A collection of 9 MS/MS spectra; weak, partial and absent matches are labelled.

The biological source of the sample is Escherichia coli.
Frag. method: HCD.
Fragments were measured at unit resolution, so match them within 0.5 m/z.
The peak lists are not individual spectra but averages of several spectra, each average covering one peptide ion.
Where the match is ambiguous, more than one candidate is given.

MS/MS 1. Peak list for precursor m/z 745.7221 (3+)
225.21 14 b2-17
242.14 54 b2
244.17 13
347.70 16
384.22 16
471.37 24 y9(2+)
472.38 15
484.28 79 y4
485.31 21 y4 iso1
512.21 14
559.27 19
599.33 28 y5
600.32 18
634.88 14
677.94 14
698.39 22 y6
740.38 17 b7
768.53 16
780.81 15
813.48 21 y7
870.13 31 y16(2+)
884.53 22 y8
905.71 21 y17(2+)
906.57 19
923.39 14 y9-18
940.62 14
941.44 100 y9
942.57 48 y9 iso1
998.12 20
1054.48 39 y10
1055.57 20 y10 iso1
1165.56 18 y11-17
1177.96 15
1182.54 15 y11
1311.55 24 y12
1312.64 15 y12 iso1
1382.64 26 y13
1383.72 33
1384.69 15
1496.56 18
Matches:
  IQALAGWIAEQIGADVN(deam)HATR	very strong

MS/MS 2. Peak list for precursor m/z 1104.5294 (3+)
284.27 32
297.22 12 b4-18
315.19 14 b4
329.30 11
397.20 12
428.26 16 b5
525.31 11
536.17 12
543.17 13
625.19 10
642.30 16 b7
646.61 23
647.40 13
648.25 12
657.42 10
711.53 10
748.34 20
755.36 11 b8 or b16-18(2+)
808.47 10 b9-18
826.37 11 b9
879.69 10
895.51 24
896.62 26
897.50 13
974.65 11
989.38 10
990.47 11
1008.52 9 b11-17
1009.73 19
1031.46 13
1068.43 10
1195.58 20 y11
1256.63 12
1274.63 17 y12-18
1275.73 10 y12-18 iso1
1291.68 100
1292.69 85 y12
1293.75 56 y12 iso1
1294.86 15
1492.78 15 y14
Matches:
  AGSVIVDLAAQNGGNC(cam)EYTVPGEIFTTEN(deam)GVK	moderate
  AGSVIVDLAAQN(deam)GGNC(cam)EYTVPGEIFTTENGVK	very weak
Localization is not certain.

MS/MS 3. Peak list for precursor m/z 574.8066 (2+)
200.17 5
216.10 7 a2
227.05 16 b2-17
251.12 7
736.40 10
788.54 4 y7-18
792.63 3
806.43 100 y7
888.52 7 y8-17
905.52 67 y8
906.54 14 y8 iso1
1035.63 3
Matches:
  DQVASVFINR	weak

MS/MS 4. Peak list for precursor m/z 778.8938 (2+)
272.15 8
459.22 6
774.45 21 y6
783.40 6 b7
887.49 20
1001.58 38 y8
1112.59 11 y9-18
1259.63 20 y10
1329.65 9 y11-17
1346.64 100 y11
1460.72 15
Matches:
  PLSEEVQEVLEER	strong

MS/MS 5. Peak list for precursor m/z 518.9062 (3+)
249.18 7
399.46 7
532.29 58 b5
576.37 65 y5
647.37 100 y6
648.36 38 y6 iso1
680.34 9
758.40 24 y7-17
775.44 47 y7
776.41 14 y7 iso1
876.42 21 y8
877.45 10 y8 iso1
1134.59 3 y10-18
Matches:
  MAAEEFTQAMNGVR	strong

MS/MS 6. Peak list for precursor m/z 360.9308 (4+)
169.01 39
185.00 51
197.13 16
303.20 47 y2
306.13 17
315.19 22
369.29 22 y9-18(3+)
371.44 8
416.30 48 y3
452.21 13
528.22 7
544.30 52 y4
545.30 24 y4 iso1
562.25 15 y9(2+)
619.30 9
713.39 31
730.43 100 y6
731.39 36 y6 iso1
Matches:
  MEGQQHGEQLKR	strong

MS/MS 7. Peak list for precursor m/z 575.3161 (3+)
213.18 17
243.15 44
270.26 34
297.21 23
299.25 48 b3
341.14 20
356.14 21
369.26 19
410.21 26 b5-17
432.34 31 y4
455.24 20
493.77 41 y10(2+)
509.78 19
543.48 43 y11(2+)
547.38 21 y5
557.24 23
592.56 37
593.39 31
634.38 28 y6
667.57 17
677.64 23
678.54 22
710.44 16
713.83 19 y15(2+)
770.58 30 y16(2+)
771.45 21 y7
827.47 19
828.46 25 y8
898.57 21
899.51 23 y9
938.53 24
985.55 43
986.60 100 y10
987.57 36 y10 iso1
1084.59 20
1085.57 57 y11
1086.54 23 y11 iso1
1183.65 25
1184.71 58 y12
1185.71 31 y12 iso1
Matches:
  LANAGIVVSAGHSN(deam)ATLK	very strong

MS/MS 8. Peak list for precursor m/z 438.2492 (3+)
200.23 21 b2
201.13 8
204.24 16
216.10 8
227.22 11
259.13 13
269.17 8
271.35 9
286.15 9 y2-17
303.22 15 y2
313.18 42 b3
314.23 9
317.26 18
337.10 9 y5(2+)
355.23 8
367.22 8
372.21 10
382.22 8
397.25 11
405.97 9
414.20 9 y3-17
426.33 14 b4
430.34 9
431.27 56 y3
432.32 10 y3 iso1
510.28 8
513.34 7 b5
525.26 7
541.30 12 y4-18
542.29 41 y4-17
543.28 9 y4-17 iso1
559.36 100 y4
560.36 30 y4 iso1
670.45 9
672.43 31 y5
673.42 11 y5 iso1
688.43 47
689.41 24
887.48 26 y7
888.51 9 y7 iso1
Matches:
  AQLLSQIQQQR	very strong

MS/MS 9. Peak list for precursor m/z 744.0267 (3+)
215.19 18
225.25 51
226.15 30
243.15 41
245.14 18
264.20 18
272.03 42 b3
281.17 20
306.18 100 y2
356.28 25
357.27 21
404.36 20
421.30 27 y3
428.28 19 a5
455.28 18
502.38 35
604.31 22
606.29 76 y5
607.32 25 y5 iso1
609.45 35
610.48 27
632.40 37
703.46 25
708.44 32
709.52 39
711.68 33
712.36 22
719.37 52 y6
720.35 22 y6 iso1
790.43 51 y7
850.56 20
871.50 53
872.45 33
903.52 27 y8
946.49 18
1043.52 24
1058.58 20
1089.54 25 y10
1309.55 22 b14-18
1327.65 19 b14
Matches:
  GDVLADGPSTDLGELALGQN(deam)MR	strong